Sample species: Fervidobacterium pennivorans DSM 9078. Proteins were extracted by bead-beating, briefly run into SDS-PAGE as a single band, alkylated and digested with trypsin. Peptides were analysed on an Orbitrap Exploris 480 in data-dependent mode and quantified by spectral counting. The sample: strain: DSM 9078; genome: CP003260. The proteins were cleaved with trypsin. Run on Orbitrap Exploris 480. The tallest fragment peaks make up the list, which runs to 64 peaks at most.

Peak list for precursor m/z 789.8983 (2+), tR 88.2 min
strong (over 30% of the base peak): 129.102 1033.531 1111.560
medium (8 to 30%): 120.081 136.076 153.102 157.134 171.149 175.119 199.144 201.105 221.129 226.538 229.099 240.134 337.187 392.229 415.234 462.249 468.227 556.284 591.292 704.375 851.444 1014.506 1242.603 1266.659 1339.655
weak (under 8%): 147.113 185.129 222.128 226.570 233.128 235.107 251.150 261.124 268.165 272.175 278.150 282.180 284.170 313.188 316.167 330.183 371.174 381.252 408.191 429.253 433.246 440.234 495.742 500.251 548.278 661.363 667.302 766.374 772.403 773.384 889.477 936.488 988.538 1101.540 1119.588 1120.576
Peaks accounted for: y1 at 175.119, y4 at 462.249, y5 at 591.292, y6 at 704.375, y7 at 851.444, y8 at 1014.506, y9 at 1111.560, y9^2+ at 556.284, y10 at 1242.603, y11 at 1339.655, b2 at 240.134, b3 at 337.187, b4 at 468.227, a4 at 440.234, internal PM-CO at 201.105, internal PM at 229.099, internal PY-CO at 233.128, internal PY at 261.124, internal PYF at 408.191, imm F at 120.081, imm Y at 136.076
Candidate: (pyro)-QKPMPYFLEGMVR
Reliability: probable
Modifications: cyclisation to pyroglutamate on the N-terminus
Chemical formula: C73H111N17O18S2
Calculated mass: 1577.7734 Da
Error: +5.4 ppm
Matched intensity: 52%
Backbone bonds with an ion: 9 of 12
Taxon: Fervidobacterium pennivorans
Residues whose order the peaks leave open: Q1-K2, G10-V12
Probably mixed in: VVFSLPGIVNYENK (2+), giving y1 at 147.113, b2 at 199.144, b4 at 433.246, y5 at 667.302, y6 at 766.374, y9 at 1033.531